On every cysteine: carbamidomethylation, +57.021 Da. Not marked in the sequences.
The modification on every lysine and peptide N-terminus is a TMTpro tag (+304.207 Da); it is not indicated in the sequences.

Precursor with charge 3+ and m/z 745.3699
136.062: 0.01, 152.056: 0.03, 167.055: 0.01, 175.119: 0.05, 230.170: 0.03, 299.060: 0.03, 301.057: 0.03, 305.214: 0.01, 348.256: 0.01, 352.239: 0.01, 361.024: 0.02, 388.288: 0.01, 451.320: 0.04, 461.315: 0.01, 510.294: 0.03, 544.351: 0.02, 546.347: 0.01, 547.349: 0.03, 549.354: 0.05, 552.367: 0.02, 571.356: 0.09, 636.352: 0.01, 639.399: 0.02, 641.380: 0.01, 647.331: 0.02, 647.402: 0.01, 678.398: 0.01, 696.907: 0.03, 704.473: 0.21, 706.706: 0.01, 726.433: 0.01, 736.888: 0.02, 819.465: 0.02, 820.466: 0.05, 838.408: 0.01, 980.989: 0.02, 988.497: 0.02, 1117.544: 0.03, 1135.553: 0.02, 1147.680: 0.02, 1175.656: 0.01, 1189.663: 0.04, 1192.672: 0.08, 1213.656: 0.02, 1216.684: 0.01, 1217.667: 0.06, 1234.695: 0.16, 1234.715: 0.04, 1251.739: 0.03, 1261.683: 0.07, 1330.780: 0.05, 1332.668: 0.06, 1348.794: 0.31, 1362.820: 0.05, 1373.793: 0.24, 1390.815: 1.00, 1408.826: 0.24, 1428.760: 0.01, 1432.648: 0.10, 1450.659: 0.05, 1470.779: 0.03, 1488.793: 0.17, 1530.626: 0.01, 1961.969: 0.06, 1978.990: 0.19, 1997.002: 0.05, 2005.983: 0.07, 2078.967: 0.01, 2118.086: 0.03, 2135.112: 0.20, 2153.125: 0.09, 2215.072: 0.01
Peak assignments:
  175.12 y1
  704.47 y3
  510.29 y6++
  461.32 b1
  1530.63 b10
  838.41 y12-H3PO4++
  544.35 b2-H3PO4
  1117.54 b7-H3PO4
  1432.65 b10-H3PO4
  305.21 intact tag
Best candidate: RT[Phospho]AEEEDEADPKR
Match confidence: fairly confident
Calculated mass: 2233.0873 Da; Precursor mass error: +0.3 ppm; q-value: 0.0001; Protein: Parathymosin (Ptms, Q9D0J8); Residues: 80-92; Neutral mass: 2233.088 Da; Residues the ladder does not order: T2-D7, E8-D10, P11-K12

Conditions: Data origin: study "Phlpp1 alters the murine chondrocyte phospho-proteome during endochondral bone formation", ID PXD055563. Organism(s): Mus musculus. The enzyme used for digestion was trypsin. Analysis was carried out on Orbitrap Fusion Lumos.